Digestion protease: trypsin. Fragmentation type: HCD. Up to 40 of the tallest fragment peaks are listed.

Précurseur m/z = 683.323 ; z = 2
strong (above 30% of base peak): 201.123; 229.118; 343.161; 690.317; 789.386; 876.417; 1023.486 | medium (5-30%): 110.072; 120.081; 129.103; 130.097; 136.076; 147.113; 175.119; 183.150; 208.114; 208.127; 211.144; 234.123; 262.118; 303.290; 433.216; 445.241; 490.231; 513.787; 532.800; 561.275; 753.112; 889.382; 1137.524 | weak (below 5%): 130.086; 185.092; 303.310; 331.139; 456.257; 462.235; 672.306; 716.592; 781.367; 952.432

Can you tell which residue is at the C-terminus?
R = arginine.

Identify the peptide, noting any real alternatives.
DLNFSVEQGNSR (99%)

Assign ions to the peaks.
175.119 is y1 +R | 433.216 is y4 +GNS | 561.275 is y5 +Q | 690.317 is y6 +E | 789.386 is y7 +V | 876.417 is y8 +S | 1023.486 is y9 +F | 1137.524 is y10 +N | 229.118 is b2 +DL | 343.161 is b3 +N | 490.231 is b4 +F | 672.306 is y6-H2O | 201.123 is a2 | 462.235 is a4 | 234.123 is int. NF-CO | 262.118 is int. NF | 120.081 is Imm-F

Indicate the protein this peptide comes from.
Zinc finger protein 106 (Znf106, O88466), residues 1275 to 1286; the same sequence is also encoded elsewhere (other genes: 1).

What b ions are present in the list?
b2, b3 and b4.

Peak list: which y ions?
y1, y4, y5, y6, y7, y8, y9 and y10.